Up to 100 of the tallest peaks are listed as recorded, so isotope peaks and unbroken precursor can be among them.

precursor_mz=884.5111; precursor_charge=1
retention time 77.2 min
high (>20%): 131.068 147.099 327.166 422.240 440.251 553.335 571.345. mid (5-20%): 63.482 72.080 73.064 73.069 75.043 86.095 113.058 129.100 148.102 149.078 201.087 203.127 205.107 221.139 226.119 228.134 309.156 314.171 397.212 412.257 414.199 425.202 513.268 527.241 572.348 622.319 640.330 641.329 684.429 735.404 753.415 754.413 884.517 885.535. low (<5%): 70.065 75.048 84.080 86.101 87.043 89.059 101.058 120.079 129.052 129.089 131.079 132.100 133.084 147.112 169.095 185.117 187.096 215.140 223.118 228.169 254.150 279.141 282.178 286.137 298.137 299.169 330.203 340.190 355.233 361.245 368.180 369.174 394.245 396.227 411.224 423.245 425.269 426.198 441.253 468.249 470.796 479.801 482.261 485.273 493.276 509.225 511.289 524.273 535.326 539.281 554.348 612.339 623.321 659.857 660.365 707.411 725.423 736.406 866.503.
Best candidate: AEIPAGTIL (0.99)
Mods: none | Chemical formula: C40H69N9O13 | Explained intensity: 44% | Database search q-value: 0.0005 | Protein: Ribonucleases P/MRP protein subunit POP1 (POP1, Q99575) | Residues: 497-505 | Neutral mass: 883.504 Da
Peaks accounted for: 70.065 immonium P, 86.095 immonium L/I, 132.100 y1+, 201.087 b2+, 226.119 internal-PAG, 282.178 internal-IPA, 314.171 b3+, 327.166 internal-PAGT, 411.224 b4+, 440.251 internal-PAGTI, 441.253 internal-PAGTI iso1, 482.261 b5+, 511.289 a6+, 539.281 b6+, 553.335 y6-H2O+, 571.345 y6+, 572.348 y6+ iso1, 612.339 a7+, 622.319 b7-H2O+, 623.321 b7-H2O+ iso1, 640.330 b7+, 641.329 b7+ iso1, 684.429 y7+, 725.423 a8+, 735.404 b8-H2O+, 736.406 b8-H2O+ iso1, 753.415 b8+, 754.413 b8+ iso1, 866.503 precursor-H2O+

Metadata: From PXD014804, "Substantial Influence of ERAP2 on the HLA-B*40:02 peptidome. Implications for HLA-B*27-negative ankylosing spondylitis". Derived from Homo sapiens. The sample: strain: HMy2.C1R transfected with HLA-B*40:02; material: B lymphoblastoid cells; extract: HLA class I-bound peptides (W6/32 immunoaffinity, acid elution). A protease was not used on the sample before the peptides were measured. Peptides were fragmented with HCD and the spectra were recorded on Q Exactive.